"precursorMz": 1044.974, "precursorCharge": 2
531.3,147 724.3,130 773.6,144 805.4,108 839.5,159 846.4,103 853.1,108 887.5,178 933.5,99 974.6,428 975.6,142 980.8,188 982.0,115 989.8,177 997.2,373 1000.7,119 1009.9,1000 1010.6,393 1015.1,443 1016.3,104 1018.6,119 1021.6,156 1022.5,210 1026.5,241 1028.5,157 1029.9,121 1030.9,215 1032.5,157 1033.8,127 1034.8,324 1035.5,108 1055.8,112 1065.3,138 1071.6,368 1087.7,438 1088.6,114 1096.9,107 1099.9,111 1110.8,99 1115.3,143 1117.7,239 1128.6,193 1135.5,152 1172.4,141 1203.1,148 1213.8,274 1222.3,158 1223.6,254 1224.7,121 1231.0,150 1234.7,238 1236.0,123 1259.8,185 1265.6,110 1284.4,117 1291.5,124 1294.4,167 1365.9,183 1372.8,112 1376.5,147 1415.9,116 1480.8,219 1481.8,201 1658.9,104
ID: YGDC(cam)IDMFLSNLENLER (probable, 90%)
Calculated monoisotopic mass: 2087.9292 Da; Matched intensity: 21%; Cleavages seen: 8 of 16; Measured neutral mass: 2087.933 Da
Peak labels:
- y4+, 531.3
- b6+, 724.3
- y6+, 773.6
- y7+, 887.5
- y8+, 974.6
- y8+ iso1, 975.6
- y9+, 1087.7
- y9+ iso1, 1088.6
- y10+, 1234.7
- y11+, 1365.9
- y12+, 1480.8
- y12+ iso1, 1481.8

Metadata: The sample originates from Eubacterium limosum. Experimental condition: strain: ATCC 8486; material: cells; medium: defined medium with 50 mM proline betaine; treatment: growth substrate proline betaine. Proteins were proteolysed with trypsin. MS used: Orbitrap Fusion. MS2 resolution: low (0.5 m/z tolerance).